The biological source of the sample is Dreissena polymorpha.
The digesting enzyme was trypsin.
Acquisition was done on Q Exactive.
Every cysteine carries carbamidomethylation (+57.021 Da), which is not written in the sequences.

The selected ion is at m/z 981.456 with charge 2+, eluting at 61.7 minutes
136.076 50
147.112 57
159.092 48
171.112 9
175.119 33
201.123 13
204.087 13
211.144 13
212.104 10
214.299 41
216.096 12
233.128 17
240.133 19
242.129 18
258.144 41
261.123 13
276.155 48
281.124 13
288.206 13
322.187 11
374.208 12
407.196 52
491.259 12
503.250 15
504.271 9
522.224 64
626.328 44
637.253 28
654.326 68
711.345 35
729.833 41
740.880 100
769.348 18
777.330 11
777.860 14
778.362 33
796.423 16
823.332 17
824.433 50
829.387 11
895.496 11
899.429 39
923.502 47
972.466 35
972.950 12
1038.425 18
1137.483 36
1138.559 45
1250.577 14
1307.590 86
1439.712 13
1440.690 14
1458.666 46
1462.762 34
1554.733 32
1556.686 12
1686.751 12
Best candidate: YPIEHGIITDWDDMEK (very strong)
Modified residues: none; Chemical formula: C88H128N20O29S; Monoisotopic mass: 1960.8877 Da; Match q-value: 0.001; From protein: Actin (DPMN_090905, A0A9D4KZH5); Neutral mass: 1960.897 Da
Assignments: [(136.076, "immonium Y"), (147.112, "y1"), (159.092, "immonium W"), (171.112, "GI internal"), (211.144, "PI internal"), (233.128, "a2"), (258.144, "y2-H2O"), (261.123, "b2"), (276.155, "y2"), (374.208, "b3"), (407.196, "y3"), (503.250, "b4"), (522.224, "y4"), (637.253, "y5"), (654.326, "b11-H2O++"), (769.348, "b13-H2O++"), (778.362, "b13++"), (823.332, "y6"), (923.502, "b8"), (972.950, "parent-NH3++"), (1440.690, "b12"), (1686.751, "b14")]